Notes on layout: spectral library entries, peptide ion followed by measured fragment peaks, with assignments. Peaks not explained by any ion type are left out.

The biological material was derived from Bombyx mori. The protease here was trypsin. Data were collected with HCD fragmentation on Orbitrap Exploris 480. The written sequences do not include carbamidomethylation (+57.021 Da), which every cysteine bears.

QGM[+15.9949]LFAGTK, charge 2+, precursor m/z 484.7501
101.072 12 a(1)
120.082 13 immonium F
129.103 100 y(1)-H2O
130.087 27 y(1)-NH3
147.114 40 y(1)
168.078 9 b(2)-H2O
230.152 5 y(2)-H2O
248.163 11 y(2)
305.184 24 y(3)
316.098 67 b(3)-NH3
358.213 5 y(4)-H2O
376.222 30 y(4)
523.291 28 y(5)
636.375 17 y(6)
776.439 6 y(8)-CH4SO
Reliability: 99%

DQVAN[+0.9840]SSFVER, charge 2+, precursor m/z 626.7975
175.121 25 y(1)
216.099 11 a(2)
226.084 10 b(2)-H2O
227.068 18 b(2)-NH3
244.095 100 b(2)
247.146 6 int. FV
343.166 13 b(3)
637.332 6 y(5)
724.368 33 y(6)
839.396 34 y(7)
910.434 71 y(8)
1009.504 39 y(9)
Reliability: 99%

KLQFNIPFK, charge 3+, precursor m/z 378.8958
120.082 100 immonium F
129.103 56 y(1)-H2O
130.087 26 y(1)-NH3
147.114 54 y(1)
196.122 14 y(3)++
217.135 69 int. PF-CO
224.177 7 b(2)-H2O
242.152 8 int. LQ
242.188 9 b(2)
245.130 29 int. PF
262.121 10 int. FN
276.136 8 int. QF
276.174 8 y(2)-H2O
294.183 60 y(2)
352.236 12 b(3)-H2O
353.222 7 b(3)-NH3
370.247 24 b(3)
390.179 6 int. QFN
391.237 90 y(3)
517.317 17 b(4)
614.333 33 b(5)-NH3
631.361 18 b(5)
Reliability: 99%

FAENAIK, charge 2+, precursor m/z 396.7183
84.081 3 immonium K-NH3
86.097 10 immonium L/I
120.082 100 immonium F
129.103 3 y(1)-H2O
130.087 4 y(1)-NH3
147.114 7 y(1)
158.093 3 int. NA-CO
186.089 2 int. NA
191.119 16 a(2)
219.114 5 b(2)
244.094 2 int. EN
260.199 5 y(2)
297.121 3 int. AEN-H2O
315.132 13 int. AEN
331.236 3 y(3)
386.169 11 int. AENA
445.280 4 y(4)
556.313 3 y(5)-H2O
574.323 10 y(5)
645.361 17 y(6)
Reliability: 99%